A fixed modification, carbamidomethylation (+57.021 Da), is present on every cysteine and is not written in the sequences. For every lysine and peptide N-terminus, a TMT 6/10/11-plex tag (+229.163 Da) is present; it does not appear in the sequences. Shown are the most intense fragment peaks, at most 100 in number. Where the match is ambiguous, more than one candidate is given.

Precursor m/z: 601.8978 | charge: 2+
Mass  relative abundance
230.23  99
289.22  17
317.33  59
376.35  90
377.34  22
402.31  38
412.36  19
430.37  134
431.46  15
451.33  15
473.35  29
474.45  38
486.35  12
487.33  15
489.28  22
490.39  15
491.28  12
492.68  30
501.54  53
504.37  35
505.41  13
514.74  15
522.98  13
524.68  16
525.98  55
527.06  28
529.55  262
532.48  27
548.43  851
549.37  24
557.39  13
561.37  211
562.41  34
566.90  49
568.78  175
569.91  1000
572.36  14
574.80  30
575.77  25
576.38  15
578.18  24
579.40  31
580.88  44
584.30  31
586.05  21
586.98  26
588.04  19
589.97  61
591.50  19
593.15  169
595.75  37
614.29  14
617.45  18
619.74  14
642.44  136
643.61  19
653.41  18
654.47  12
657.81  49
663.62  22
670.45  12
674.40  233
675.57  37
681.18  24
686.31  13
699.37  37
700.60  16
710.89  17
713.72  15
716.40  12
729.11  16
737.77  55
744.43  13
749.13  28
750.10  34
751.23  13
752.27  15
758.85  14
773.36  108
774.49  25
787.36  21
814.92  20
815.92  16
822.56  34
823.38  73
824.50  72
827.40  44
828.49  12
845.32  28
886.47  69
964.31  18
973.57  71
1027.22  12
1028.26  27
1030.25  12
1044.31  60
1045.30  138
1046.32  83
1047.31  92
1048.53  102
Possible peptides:
* SLVLGQK - 0.80
Precursor neutral mass: 1201.781 Da
Identified fragments: y1 at 376.35, y2 at 504.37, y3 at 561.37, y4 at 674.40, y5 at 773.36, y6 at 886.47, b1 at 317.33, b2 at 430.37, b3 at 529.55, b4 at 642.44, b5 at 699.37, b6 at 827.40, a2 at 402.31, prec-18^2+ at 593.15, y1 13C at 377.34, b2 13C at 431.46, y2 13C at 505.41, y3 13C at 562.41, b4 13C at 643.61, y4 13C at 675.57, y5 13C at 774.49, b6 13C at 828.49

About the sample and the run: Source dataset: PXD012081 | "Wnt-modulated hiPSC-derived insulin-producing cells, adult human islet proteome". In terms of species, the sample is from Homo sapiens. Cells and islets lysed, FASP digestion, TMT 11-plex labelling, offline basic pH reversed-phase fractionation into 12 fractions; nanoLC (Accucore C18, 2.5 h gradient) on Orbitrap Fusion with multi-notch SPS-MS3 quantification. Sample conditions: run type: fraction series; material: hiPSC-derived pancreatic endocrine cells and adult pancreatic islets (mixed in TMT pool); extract: basic pH reversed-phase peptide fraction. Digestion: trypsin. The instrument in this experiment was Orbitrap Fusion; ions were fragmented by CID. Fragment tolerance: 0.5 m/z.